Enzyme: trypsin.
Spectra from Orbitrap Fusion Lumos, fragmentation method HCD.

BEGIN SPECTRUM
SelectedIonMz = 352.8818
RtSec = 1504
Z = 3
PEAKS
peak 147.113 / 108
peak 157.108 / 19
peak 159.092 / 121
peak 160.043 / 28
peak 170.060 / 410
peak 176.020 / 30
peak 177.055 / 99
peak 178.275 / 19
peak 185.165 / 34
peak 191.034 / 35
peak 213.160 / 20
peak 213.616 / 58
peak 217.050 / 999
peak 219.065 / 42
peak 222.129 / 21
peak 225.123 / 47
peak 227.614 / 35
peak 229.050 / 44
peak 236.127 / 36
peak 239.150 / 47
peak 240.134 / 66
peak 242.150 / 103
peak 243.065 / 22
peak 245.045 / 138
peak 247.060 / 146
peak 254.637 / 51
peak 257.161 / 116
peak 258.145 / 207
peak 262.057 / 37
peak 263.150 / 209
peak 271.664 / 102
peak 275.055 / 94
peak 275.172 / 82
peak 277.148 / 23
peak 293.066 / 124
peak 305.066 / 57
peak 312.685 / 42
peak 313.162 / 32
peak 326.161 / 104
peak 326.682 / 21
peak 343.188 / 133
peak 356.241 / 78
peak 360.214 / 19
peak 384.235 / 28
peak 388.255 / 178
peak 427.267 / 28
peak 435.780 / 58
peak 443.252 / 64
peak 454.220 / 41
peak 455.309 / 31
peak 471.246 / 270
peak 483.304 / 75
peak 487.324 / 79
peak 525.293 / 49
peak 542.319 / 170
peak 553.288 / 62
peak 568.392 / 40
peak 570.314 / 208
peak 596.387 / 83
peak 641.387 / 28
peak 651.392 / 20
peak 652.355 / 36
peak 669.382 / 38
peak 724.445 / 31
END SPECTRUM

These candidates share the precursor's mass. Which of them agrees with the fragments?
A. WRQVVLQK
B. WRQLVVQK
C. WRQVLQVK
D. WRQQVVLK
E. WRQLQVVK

A

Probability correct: 99%
Assignments: 147.113 [y1], 159.092 [immonium W], 227.614 [b3-NH3²⁺], 236.127 [b3²⁺], 257.161 [y2-H2O], 258.145 [y2-NH3], 275.172 [y2], 277.148 [b4-NH3²⁺], 326.161 [b2-NH3], 326.682 [b5-NH3²⁺], 343.188 [b2], 384.235 [RQV internal], 388.255 [y3], 427.267 [y7-NH3²⁺], 435.780 [y7²⁺], 443.252 [a3], 454.220 [b3-NH3], 471.246 [b3], 483.304 [RQVV internal], 487.324 [y4], 542.319 [a4], 553.288 [b4-NH3], 570.314 [b4], 641.387 [a5], 652.355 [b5-NH3], 669.382 [b5]